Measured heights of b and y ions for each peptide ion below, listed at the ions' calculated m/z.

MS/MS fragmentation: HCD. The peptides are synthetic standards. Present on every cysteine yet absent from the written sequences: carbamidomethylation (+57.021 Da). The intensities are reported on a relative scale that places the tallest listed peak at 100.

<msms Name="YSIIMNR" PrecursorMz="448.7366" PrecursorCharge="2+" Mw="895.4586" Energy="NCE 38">
<mz>175.1190 251.1026 289.1619 420.2024 533.2864 646.3705 733.4025</mz>
<intensity>43 20 12 56 100 56 67</intensity>
<label>"y1" "b2" "y2" "y3" "y4" "y5" "y6"</label>
</msms>

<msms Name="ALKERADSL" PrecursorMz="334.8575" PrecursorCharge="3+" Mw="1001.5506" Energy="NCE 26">
<mz>132.1019 185.1284 219.1339 299.6872 335.2057 392.7192 409.7220 436.2352 598.3671 690.3417 784.4312</mz>
<intensity>31 32 4 6 13 100 7 51 2 6 13</intensity>
<label>"y1" "b2" "y2" "b5(2+)" "b6(2+)" "b7(2+)" "y7(2+)" "b8(2+)" "b5" "y6" "b7"</label>
</msms>

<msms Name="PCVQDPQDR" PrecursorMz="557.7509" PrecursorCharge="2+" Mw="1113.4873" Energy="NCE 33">
<mz>175.1190 258.0907 290.1459 357.1591 485.2177 509.2245 515.2573 600.2446 630.2842 758.3428 857.4112 1017.4418</mz>
<intensity>16 58 2 16 5 6 100 19 18 33 43 28</intensity>
<label>"y1" "b2" "y2" "b3" "b4" "y8(2+)" "y4" "b5" "y5" "y6" "y7" "y8"</label>
</msms>

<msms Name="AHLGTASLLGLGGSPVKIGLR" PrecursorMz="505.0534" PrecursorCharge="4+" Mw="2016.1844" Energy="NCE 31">
<mz>175.1190 209.1033 288.2030 319.6665 322.1874 345.2245 366.2328 376.2085 379.2088 391.7660 422.9346 432.7505 435.2820 458.3085 463.7927 480.2565 492.3035 548.8455 551.2936 577.3562 586.4035 633.8983 638.3256 685.4719 751.4097 782.5247 864.4938 869.5567 921.5153 926.5782 983.5997</mz>
<intensity>8 4 3 1 4 6 1 1 1 16 1 1 4 6 5 2 69 23 6 100 8 19 20 2 22 21 2 2 9 1 11</intensity>
<label>"y1" "b2" "y2" "b7(2+)" "b3" "y3" "y11(3+)" "b8(2+)" "b4" "y7(2+)" "y13(3+)" "b9(2+)" "y8(2+)" "y4" "y9(2+)" "b5" "y10(2+)" "y11(2+)" "b6" "y12(2+)" "y5" "y13(2+)" "b7" "y6" "b8" "y7" "b9" "y8" "b10" "y9" "y10"</label>
</msms>

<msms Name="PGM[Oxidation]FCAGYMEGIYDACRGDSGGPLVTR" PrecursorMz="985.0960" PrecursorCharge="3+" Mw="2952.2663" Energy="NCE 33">
<mz>155.0815 175.1190 276.1666 302.1169 449.1853 585.3719 609.2159 637.8171 642.3933 673.3357 680.2531 699.4148 730.8492 737.2745 786.4468 812.3808 868.9229 897.4336 900.3379 958.4952 961.9549 1027.4751 1109.0068 1137.5176 1173.0361 1253.0514 1326.5856 1345.6641 1428.6140</mz>
<intensity>42 25 6 80 20 5 12 5 4 100 8 5 12 3 60 24 7 54 5 18 34 61 31 95 93 59 41 7 5</intensity>
<label>"b2" "y1" "y2" "b3" "b4" "y5" "b5" "y12(2+)" "y6" "y13(2+)" "b6" "y7" "y14(2+)" "b7" "y8" "y15(2+)" "y16(2+)" "y17(2+)" "b8" "y10" "y18(2+)" "y19(2+)" "y20(2+)" "y21(2+)" "y22(2+)" "y23(2+)" "y24(2+)" "y13" "y26(2+)"</label>
</msms>